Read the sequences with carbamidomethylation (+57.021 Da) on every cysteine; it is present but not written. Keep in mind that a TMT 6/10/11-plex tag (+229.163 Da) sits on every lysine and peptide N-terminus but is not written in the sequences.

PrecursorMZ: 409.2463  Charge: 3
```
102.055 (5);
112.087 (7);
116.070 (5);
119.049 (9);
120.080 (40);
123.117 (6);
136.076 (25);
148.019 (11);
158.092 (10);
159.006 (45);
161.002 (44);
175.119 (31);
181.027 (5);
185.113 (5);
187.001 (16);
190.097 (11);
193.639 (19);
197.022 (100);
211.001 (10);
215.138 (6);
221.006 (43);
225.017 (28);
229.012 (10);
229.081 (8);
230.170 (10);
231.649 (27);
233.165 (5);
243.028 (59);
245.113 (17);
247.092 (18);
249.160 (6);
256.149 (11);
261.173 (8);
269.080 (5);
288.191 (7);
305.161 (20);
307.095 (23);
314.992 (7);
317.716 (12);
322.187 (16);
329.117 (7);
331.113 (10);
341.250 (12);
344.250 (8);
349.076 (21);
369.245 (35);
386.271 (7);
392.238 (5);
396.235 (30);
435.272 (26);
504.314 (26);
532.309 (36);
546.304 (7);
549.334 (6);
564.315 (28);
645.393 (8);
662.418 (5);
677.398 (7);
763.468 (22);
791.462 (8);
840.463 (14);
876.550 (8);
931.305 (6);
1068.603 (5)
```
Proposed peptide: RYIELFR, moderate, 70%; alternatively RYIEIFR, very weak, 30%
Observed mass: 1224.717 Da
Fragment assignments (best match): immonium E (102.055) | immonium R-NH3 (112.087) | immonium F (120.080) | immonium Y (136.076) | y1-NH3 (158.092) | y1 (175.119) | b1++ (193.639) | tag ion (230.170) | y2-NH3 (305.161) | y2 (322.187) | b1 (386.271) | b4++ (396.235) | y3 (435.272) | b2-NH3 (532.309) | y4-H2O (546.304) | b2 (549.334) | y4 (564.315) | b3-NH3 (645.393) | b3 (662.418) | y5 (677.398) | a4 (763.468) | b4 (791.462) | y6 (840.463)

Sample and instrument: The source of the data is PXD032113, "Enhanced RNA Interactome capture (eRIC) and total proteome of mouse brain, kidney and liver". The sample is from Mus musculus. Sample conditions: strain: C57BL/6J; genotype: wild type. Cleaved with trypsin. Acquisition instrument: Orbitrap Fusion Lumos.